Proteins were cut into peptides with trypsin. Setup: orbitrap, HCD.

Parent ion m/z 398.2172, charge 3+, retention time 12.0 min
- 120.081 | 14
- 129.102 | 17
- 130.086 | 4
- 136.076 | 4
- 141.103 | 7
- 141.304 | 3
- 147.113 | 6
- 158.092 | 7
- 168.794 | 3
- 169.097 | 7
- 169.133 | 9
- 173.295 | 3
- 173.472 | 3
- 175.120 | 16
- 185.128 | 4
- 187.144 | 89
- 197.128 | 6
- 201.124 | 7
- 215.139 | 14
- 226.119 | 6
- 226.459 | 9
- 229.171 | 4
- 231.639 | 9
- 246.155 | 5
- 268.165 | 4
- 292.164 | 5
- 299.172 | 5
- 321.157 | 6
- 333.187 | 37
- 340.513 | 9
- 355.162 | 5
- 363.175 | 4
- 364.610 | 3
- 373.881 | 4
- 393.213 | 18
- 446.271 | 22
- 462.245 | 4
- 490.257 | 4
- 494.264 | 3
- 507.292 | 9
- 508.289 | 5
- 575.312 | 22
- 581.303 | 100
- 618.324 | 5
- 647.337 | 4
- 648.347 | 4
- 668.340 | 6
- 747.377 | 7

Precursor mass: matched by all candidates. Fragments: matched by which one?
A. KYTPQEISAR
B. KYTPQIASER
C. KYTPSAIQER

Selected: A, KYTPQEISAR. Ion matches (b and y): 8 for A, 6 for B and 5 for C.

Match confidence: confident, 99%
Ions assigned: {"y3": 333.187, "y5": 575.312, "y4": 446.271, "b3": 393.213, "y1": 175.120, "y1-NH3": 158.092, "b2": 292.164, "int. PQE": 355.162, "y2": 246.155, "b5": 618.324, "Y immonium": 136.076}